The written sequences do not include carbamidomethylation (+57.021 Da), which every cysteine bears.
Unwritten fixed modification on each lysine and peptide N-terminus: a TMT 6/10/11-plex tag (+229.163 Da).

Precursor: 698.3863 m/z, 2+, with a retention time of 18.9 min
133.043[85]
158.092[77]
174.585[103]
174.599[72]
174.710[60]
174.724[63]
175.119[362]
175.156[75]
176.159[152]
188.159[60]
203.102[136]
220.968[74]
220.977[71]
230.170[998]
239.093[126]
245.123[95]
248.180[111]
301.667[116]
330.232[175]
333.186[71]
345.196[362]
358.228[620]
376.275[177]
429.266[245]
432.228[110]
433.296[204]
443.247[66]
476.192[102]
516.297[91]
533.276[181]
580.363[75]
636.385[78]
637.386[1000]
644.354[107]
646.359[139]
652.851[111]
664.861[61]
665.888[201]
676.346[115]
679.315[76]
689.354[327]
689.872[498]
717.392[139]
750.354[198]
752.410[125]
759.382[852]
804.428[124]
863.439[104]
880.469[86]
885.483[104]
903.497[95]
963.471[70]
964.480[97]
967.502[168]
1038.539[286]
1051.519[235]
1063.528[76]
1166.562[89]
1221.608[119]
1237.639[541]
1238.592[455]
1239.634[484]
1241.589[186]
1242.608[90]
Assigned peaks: 376.28 [y1]; 433.30 [y2]; 580.36 [y3]; 637.39 [y4]; 752.41 [y5]; 880.47 [y6]; 967.50 [y7]; 1038.54 [y8]; 358.23 [b1]; 429.27 [b2]; 516.30 [b3]; 644.35 [b4]; 759.38 [b5]; 963.47 [b7]; 863.44 [y6-17]; 432.23 [y6-17^2]; 330.23 [a1]; 689.87 [parent-17^2]; 230.17 [whole tag]
Possible identities:
#1 QASQDGFGK 0.99
PTMs: only the fixed ones; Elemental formula: C55[13C]8H100N14[15N]2O19; Error: +1.5 ppm; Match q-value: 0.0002; Residues whose order the peaks leave open: none
Probable second peptide in the scan: DSTIASVCASR (2+), giving 175.12 [y1]; 333.19 [y3]; 533.28 [b3]; 646.36 [b4]; 679.32 [y6]; 717.39 [b5]; 750.35 [y7]; 804.43 [b6]; 903.50 [b7]; 964.48 [y9]; 1051.52 [y10]; 1063.53 [b8]

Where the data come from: The sample derives from Oceanidesulfovibrio marinus. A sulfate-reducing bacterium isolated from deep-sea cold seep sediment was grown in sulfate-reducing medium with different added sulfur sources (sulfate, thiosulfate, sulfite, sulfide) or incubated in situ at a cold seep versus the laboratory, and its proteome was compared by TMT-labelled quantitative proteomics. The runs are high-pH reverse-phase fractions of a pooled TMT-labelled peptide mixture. Protein cleavage by trypsin. MS2 spectra: HCD, acquired on Q Exactive Plus.